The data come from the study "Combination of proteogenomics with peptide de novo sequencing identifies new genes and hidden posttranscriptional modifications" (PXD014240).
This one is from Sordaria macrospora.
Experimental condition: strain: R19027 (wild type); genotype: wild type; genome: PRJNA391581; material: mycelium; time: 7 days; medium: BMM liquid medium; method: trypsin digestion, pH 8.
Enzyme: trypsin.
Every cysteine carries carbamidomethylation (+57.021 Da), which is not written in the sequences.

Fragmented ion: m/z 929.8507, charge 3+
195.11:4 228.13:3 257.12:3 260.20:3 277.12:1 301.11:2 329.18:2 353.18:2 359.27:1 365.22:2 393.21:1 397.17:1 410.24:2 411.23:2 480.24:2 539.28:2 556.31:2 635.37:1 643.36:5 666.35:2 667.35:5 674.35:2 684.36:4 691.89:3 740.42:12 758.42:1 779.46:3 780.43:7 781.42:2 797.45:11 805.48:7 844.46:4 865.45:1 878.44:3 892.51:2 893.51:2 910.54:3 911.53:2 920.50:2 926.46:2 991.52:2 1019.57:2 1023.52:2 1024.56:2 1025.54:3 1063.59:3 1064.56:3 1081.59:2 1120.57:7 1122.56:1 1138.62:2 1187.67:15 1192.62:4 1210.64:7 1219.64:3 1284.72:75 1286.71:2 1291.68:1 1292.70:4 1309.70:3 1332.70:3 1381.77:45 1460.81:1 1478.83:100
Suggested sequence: QVTVQQILNGEVPPPPAVN[Deamidated]GLFEVLK
Confidence in the match: secure
Also possible: none
Mods: deamidation on N19 | Monoisotopic mass: 2786.5218 Da | Intensity explained: 82% | Bonds covered: 19 of 25 | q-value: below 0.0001 | Observed mass: 2786.530 Da | Stretches of unproven order: Q1-V2, V4-Q5, P16-A17, G20-L21, F22-E23, L25-K26
Labelled peaks:
  1478.83 y_14
  1284.72 y_12
  1381.77 y_13
  1187.67 y_11
  797.45 b_7
  805.48 y_7
  780.43 b_7-NH3
  1210.64 b_11
  667.35 b_6-NH3
  1192.62 b_11-H2O
  684.36 b_6
  1292.70 b_12-NH3
  910.54 b_8
  260.20 y_2
  228.13 b_2
  1064.56 b_10-NH3
  1063.59 b_10-H2O
  257.12 int QQ
  1309.70 b_12
  1081.59 b_10
  920.50 y_8
  301.11 int NGE
  1024.56 b_9
  539.28 b_5-NH3
  1019.57 y_9
  893.51 b_8-NH3
  480.24 int PPAVN[Deamidated]
  411.23 b_4-NH3
  892.51 b_8-H2O
  666.35 b_6-H2O
  556.31 b_5
  365.22 int PPAV
  410.24 b_4-H2O
  329.18 b_3
  1291.68 b_12-H2O
  1460.81 y_14-H2O
  277.12 int FE
  635.37 y_5
  359.27 y_3